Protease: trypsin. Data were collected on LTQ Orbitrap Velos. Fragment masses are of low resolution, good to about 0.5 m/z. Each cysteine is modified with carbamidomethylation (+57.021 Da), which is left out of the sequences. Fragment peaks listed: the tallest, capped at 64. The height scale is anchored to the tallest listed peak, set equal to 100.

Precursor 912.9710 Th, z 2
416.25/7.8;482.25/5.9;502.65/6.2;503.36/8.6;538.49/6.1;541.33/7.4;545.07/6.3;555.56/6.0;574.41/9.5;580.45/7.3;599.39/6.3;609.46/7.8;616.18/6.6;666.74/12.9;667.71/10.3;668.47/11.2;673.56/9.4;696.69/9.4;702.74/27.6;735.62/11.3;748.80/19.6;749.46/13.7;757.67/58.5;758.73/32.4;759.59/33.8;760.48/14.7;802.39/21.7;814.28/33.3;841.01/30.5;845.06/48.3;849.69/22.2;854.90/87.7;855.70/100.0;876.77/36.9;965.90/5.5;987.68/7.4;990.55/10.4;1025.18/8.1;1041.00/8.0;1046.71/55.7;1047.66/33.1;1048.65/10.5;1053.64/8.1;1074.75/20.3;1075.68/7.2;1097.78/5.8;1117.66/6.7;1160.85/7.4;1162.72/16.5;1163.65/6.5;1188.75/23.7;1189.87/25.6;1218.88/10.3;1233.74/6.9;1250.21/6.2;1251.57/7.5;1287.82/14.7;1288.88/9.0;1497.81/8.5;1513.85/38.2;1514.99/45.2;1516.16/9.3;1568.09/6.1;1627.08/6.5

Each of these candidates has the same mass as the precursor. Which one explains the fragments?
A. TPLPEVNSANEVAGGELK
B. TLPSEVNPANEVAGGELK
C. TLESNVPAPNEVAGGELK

Choice A, TPLPEVNSANEVAGGELK.

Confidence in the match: confident, 99%
Marked peaks:
503.36 → y(5)
538.49 → b(5)
574.41 → y(6)
609.46 → a(6)
673.56 → y(7)
757.67 → y(15)++
814.28 → y(16)++
987.68 → y(10)
1074.75 → y(11)
1075.68 → y(11) isotope
1188.75 → y(12)
1233.74 → b(12)-H2O
1287.82 → y(13)
1288.88 → y(13) isotope
1513.85 → y(15)
1627.08 → y(16)